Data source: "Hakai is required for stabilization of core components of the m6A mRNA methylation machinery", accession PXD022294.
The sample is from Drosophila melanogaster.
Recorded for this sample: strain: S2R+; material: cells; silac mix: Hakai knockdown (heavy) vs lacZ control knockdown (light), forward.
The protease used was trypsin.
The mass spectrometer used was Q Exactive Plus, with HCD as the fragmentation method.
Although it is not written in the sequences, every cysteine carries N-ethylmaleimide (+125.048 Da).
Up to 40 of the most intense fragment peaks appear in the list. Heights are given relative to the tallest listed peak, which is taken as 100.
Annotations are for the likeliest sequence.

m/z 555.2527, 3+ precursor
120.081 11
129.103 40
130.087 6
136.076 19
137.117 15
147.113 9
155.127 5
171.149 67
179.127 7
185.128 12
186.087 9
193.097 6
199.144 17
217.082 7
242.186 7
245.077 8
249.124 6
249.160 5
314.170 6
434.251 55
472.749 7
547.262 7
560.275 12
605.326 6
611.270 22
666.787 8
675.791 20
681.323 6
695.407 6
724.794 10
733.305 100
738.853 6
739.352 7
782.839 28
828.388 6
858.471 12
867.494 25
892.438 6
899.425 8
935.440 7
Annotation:
- y1 +K, 147.113
- y6, 935.440
- y9^2+ +GND, 611.270
- y10^2+ +E, 675.791
- y11^2+ +D, 733.305
- y12^2+ +V, 782.839
- b2 +VV, 199.144
- b3 +D, 314.170
- y1-H2O, 129.103
- y1-NH3, 130.087
- y10-H2O^2+, 666.787
- y11-NH3^2+, 724.794
- a2, 171.149
- internal DE-CO, 217.082
- internal DE, 245.077
- internal DQFR, 547.262
- Imm-F, 120.081
Putative peptide: VVDEGNDQFRCEK [secure]
Modified residues: only the fixed ones | Formula: C69H106N20O26S | Calculated monoisotopic mass: 1662.7308 Da | Precursor mass error: +3.3 ppm | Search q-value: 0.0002 | Source protein: Replication protein A 70 kDa DNA-binding subunit (RPA1, Q24492) | Protein positions: 473-485 | Observed mass: 1662.736 Da | Residues whose order the peaks leave open: G5-D7, Q8-E12